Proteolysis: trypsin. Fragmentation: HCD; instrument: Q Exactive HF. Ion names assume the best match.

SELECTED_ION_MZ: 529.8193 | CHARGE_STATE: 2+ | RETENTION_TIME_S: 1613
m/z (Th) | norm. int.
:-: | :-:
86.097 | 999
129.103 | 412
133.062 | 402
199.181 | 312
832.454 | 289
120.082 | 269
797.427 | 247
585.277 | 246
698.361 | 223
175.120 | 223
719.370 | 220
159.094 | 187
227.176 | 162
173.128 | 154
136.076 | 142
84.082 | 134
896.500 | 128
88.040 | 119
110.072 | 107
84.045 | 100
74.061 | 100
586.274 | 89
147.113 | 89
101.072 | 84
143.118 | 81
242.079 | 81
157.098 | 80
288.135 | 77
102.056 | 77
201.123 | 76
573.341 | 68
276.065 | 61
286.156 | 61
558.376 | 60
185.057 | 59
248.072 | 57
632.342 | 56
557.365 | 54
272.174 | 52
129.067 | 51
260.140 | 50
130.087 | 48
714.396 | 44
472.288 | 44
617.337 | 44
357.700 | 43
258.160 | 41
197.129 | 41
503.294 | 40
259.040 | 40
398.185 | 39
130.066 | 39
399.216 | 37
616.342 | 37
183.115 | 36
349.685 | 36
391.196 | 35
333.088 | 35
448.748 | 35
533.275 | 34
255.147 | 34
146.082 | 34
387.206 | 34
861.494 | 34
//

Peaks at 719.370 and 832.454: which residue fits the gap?
With a residue mass of 113.084, leucine or isoleucine (L/I) matches the gap of 113.084.

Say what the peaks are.
- 175.12: y1+ +R
- 503.29: y4+ +QLS
- 632.34: y5+ +E
- 719.37: y6+ +S
- 832.45: y7+ +L
- 227.18: b2+ +LL
- 199.18: a2+
- 84.05: imm(E-H2O)
- 86.10: imm(L/I)
- 101.07: imm(Q)
- 102.06: imm(E)

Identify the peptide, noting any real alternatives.
LLLSEQLSR
ID confidence: 99%
Probable co-eluting peptide: DC[Carbamidomethyl]GATWVVLGHSER (3+, m/z 529.59): b2+ 276.07, b3+ 333.09, y3+ 391.20, y5+ 585.28, y6+ 698.36, y7+ 797.43, y8+ 896.50